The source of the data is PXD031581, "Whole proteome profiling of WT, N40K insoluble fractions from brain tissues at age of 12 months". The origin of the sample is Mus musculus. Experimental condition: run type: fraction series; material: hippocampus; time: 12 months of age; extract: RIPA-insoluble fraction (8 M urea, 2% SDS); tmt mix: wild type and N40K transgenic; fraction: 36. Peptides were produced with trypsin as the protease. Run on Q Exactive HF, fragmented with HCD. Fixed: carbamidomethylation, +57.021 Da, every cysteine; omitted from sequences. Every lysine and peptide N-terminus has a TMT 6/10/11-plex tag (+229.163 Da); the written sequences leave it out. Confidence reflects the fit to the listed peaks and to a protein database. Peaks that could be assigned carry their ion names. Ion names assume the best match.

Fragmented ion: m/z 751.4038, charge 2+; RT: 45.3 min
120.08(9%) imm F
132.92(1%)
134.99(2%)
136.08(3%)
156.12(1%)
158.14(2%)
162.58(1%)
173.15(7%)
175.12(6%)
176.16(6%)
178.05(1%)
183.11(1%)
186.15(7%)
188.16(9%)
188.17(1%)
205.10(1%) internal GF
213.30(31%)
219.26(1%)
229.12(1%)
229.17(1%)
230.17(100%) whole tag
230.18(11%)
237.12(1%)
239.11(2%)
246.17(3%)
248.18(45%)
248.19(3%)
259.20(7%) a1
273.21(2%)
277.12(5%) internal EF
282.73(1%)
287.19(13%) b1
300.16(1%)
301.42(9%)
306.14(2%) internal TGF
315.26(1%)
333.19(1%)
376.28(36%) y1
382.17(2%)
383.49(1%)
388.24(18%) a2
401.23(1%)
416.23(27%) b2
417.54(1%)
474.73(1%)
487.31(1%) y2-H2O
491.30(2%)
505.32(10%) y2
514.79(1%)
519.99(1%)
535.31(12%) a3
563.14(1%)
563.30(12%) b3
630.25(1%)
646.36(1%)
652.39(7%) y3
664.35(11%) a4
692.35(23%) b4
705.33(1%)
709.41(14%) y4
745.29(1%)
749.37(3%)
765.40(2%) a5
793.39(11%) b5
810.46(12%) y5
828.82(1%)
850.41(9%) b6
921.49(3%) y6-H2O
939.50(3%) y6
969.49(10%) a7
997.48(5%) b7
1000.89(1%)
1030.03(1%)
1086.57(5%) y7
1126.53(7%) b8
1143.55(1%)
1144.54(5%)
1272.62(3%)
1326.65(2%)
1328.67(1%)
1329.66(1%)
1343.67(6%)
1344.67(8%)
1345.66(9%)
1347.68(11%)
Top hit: GEFETGFEK [99%]
PTMs: only the fixed ones
Explained intensity: 61%
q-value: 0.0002